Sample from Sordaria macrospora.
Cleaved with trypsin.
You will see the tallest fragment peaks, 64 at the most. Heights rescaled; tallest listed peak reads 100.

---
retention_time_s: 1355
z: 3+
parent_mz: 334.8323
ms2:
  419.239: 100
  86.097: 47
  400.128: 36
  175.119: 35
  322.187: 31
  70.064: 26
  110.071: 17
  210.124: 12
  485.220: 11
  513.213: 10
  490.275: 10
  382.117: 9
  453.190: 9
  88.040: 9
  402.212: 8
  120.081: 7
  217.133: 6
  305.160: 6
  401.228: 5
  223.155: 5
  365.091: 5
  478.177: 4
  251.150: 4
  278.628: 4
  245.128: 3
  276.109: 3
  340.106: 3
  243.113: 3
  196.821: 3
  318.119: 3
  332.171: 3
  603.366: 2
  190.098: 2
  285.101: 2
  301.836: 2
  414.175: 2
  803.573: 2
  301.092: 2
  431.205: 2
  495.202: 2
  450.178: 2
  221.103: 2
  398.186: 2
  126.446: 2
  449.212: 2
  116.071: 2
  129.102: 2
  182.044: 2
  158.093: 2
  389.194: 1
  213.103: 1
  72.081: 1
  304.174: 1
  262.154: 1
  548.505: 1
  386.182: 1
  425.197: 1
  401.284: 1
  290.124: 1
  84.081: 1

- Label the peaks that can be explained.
  419.239 y3
86.097 imm(L/I)
400.128 b3
175.119 y1
322.187 y2
70.064 imm(P)
110.071 imm(H)
210.124 y3²⁺
485.220 a4
513.213 b4
490.275 y4
382.117 b3-H2O
88.040 a1
402.212 y3-NH3
120.081 imm(F)
217.133 internal PF-CO
305.160 y2-NH3
401.228 y3-H2O
223.155 internal HI-CO
251.150 internal HI
245.128 internal PF
603.366 y5
285.101 internal M(ox)H
495.202 b4-H2O
398.186 internal M(ox)HI
449.212 b4-CH4SO
158.093 y1-NH3

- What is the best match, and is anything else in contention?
  DM(ox)HIAPFR (highly likely, 90%); DMH(ox)IAPFR (less likely, 10%)

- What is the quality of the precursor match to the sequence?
  That is an error of -0.2 ppm, since the calculated m/z is 334.8324.

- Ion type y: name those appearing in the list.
  y1, y2, y3, y4 and y5.